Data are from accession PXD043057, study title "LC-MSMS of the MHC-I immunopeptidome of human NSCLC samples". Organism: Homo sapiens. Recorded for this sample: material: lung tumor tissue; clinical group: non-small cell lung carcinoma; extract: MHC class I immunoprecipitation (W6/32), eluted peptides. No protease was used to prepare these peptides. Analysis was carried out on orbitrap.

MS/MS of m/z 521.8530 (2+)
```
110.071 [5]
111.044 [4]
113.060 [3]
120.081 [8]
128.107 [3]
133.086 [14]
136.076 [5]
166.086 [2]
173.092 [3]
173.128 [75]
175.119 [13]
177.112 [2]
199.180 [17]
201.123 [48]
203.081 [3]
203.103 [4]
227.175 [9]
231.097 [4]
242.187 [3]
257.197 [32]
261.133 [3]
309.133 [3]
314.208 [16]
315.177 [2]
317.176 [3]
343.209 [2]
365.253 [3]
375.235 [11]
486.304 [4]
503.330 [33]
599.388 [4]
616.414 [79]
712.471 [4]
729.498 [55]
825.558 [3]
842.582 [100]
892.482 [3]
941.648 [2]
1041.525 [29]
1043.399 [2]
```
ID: TVLIIKSLR
Confidence: 99%
Lower-ranked matches: none close
Modified residues: none
Chemical formula: C48H91N13O12
Intensity explained: 77%
Bonds covered: 7 of 8
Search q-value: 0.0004
Source protein: HLA class II histocompatibility antigen, DP alpha 1 chain (HLA-DPA1, P20036)
Position in protein: 241-249
Stretches of unproven order: S7-L8
Interpreted peaks:
```
110.071 [5] <unassigned>
111.044 [4] <unassigned>
113.060 [3] <unassigned>
120.081 [8] <unassigned>
128.107 [3] <unassigned>
133.086 [14] <unassigned>
136.076 [5] <unassigned>
166.086 [2] <unassigned>
173.092 [3] <unassigned>
173.128 [75] <a2>
175.119 [13] <y1>
177.112 [2] <unassigned>
199.180 [17] <int(LI-CO)>
201.123 [48] <b2>
203.081 [3] <unassigned>
203.103 [4] <unassigned>
227.175 [9] <int(LI)>
231.097 [4] <unassigned>
242.187 [3] <int(IK)>
257.197 [32] <unassigned>
261.133 [3] <unassigned>
309.133 [3] <unassigned>
314.208 [16] <b3>
315.177 [2] <unassigned>
317.176 [3] <unassigned>
343.209 [2] <unassigned>
365.253 [3] <y6++>
375.235 [11] <y3>
486.304 [4] <y4-NH3>
503.330 [33] <y4>
599.388 [4] <y5-NH3>
616.414 [79] <y5>
712.471 [4] <y6-NH3>
729.498 [55] <y6>
825.558 [3] <y7-NH3>
842.582 [100] <y7>
892.482 [3] <unassigned>
941.648 [2] <y8>
1041.525 [29] <unassigned>
1043.399 [2] <unassigned>
```